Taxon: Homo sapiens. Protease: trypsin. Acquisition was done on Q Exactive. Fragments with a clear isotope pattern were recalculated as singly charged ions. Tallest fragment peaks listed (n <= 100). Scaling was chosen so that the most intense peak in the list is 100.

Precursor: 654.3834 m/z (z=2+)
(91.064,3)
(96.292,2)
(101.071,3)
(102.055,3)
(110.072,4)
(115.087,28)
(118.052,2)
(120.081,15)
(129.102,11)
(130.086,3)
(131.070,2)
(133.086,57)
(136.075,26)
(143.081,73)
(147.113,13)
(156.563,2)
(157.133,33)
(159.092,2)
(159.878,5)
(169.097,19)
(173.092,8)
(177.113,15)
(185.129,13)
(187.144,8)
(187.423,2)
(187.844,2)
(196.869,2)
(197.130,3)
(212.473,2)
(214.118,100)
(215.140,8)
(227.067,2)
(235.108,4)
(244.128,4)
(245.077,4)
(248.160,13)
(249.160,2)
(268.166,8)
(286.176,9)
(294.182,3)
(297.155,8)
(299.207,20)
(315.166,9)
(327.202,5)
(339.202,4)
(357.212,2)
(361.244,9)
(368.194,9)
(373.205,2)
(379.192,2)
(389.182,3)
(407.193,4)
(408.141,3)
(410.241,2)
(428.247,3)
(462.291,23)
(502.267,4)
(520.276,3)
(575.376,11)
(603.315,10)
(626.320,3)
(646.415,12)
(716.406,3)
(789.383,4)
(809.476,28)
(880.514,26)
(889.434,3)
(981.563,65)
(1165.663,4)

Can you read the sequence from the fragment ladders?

Precursor (2+) at m/z 654.3834: neutral mass 1306.752 Da.

For the y series, read from the C-terminus and start from water plus a proton (19.018):
y1 147.113: +128.095 = K
y2 248.160: +101.047 = T
y3 361.244: +113.084 = L/I
y4 462.291: +101.047 = T
y5 575.376: +113.085 = L/I
y6 646.415: +71.039 = A
y7 809.476: +163.061 = Y
y8 880.514: +71.038 = A
y9 981.563: +101.049 = T
What remains between the final y ion and the whole peptide (MH+)? 326.20 = a gap, not read here

b series from the N-terminal end, starting value H+ (1.007):
b2 143.081: +142.074 = maybe A + A
b3 214.118: +71.037 = A
b4 327.202: +113.084 = L/I
b5 428.247: +101.045 = T

Result: (142.074 Da)ALTAYALTLTK, incomplete where a mass is shown. L = Leu or Ile.

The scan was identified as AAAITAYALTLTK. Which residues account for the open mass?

AA weighs 142.074, for the gap of 142.074.
Calculated mass 1306.750 Da; observed 1306.752 Da.

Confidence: confident, 99%
Peak identities: a2 (115.087); y1-H2O (129.102); y1-NH3 (130.086); imm Y (136.075); b2 (143.081); y1 (147.113); int(AI-CO) (157.133); int(TA) (173.092); int(AI) (185.129); int(IT-CO) (187.144); int(IT-H2O) (197.130); b3 (214.118); int(IT) (215.140); int(AY) (235.108); y2 (248.160); int(AIT-H2O) (268.166); int(AIT) (286.176); a4 (299.207); b4 (327.202); int(AAIT) (357.212); y3 (361.244); int(TAYA) (407.193); b5-H2O (410.241); b5 (428.247); y4 (462.291); y5 (575.376); y6 (646.415); y7 (809.476); y8 (880.514); y9 (981.563)